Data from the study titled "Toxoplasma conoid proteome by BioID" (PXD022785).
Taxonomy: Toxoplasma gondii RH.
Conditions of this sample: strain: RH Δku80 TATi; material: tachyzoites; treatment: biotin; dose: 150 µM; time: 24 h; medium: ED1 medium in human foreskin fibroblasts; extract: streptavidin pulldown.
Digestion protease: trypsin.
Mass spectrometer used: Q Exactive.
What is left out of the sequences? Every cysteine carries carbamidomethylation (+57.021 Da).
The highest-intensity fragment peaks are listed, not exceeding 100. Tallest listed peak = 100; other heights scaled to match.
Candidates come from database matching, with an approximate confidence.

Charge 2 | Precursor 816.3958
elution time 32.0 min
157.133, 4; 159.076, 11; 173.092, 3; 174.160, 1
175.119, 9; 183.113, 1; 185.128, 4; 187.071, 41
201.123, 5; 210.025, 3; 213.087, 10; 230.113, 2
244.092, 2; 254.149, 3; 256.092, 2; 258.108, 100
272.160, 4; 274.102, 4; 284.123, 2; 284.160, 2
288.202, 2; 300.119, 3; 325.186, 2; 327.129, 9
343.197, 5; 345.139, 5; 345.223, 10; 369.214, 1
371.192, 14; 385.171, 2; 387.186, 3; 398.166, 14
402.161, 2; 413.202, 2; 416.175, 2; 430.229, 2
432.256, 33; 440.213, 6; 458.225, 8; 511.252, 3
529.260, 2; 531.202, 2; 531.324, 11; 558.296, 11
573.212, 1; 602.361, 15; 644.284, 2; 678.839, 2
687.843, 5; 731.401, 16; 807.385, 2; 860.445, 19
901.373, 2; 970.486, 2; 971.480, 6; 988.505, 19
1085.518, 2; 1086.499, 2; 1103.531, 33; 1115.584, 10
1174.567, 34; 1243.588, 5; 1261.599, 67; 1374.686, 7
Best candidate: DAALSADQEEAVSGLR
Confidence: 0.99
Close rivals: none close
Monoisotopic mass: 1630.7798 Da | Share of listed intensity explained: 86% | Bonds covered: 14 of 15 | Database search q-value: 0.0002 | Source protein: Uncharacterized protein (TGRH88_064090, A0A7J6JWB3) | Taxon: Toxoplasma gondii | Observed mass: 1630.777 Da | Stretches of unproven order: D1-A2
Fragment ions: 157.133 [AL-CO internal] | 159.076 [a2] | 175.119 [y1] | 183.113 [LS-H2O internal] | 185.128 [AL internal] | 187.071 [b2] | 201.123 [LS internal] | 230.113 [a3] | 244.092 [DQ internal] | 254.149 [ALS-H2O internal] | 256.092 [SAD-H2O internal] | 258.108 [b3] | 272.160 [ALS internal] | 274.102 [SAD internal] | 288.202 [y2] | 343.197 [a4] | 345.223 [y3] | 371.192 [b4] | 387.186 [LSAD internal] | 402.161 [SADQ internal] | 430.229 [a5] | 432.256 [y4] | 440.213 [b5-H2O] | 458.225 [b5] | 511.252 [b6-H2O] | 529.260 [b6] | 531.324 [y5] | 602.361 [y6] | 644.284 [b7] | 678.839 [y13-H2O 2+] | 687.843 [y13 2+] | 731.401 [y7] | 807.385 [precursor-H2O 2+] | 860.445 [y8] | 970.486 [y9-H2O] | 971.480 [y9-NH3] | 988.505 [y9] | 1085.518 [y10-H2O] | 1086.499 [y10-NH3] | 1103.531 [y10] | 1174.567 [y11] | 1243.588 [y12-H2O] | 1261.599 [y12] | 1374.686 [y13]